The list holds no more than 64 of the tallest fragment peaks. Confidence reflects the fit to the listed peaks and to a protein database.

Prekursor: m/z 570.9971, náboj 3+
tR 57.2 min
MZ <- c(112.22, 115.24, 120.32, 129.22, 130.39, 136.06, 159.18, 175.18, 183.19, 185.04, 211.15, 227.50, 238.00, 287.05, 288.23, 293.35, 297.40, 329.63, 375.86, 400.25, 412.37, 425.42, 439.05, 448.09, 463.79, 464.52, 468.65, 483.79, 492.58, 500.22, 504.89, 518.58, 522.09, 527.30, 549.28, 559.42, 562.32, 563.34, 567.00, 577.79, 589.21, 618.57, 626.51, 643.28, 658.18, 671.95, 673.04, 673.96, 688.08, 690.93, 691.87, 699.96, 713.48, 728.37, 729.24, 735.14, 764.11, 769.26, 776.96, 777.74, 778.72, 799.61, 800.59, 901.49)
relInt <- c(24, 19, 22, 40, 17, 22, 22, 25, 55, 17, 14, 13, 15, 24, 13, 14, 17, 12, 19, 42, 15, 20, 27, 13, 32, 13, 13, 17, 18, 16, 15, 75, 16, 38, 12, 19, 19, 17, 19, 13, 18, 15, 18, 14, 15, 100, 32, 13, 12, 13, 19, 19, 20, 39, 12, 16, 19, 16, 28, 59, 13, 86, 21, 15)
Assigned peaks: y12++ 671.95 | y7 799.61 | y14+++ 518.58 | y7++ 400.25 | y13++ 728.37 | y14++ 776.96 | y1 175.18 | b2 159.18 | y7 isotope 800.59 | b15++ 769.26 | y8++ 464.52
Call: ASPLNSDVKPITISIR, confident
Mods: none | Elemental formula: C75H131N21O24 | Monoisotopic mass: 1709.9676 Da | Precursor mass error: +1.1 ppm | Matched intensity: 31% | Backbone bonds with an ion: 6 of 15 | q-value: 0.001 | Species: Methylorubrum extorquens | Precursor neutral mass: 1709.969 Da | Order not fixed by the main ion series: A1-S2, N5-V8, P10-I15

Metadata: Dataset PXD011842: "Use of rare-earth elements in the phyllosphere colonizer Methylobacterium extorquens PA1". The sample comes from Methylorubrum extorquens PA1. Sample details: strain: PA1; material: bacterial cells. Cleavage enzyme: trypsin. Mass spectrometer Orbitrap Fusion, fragmentation HCD. Fragment m/z values are accurate only to about 0.5.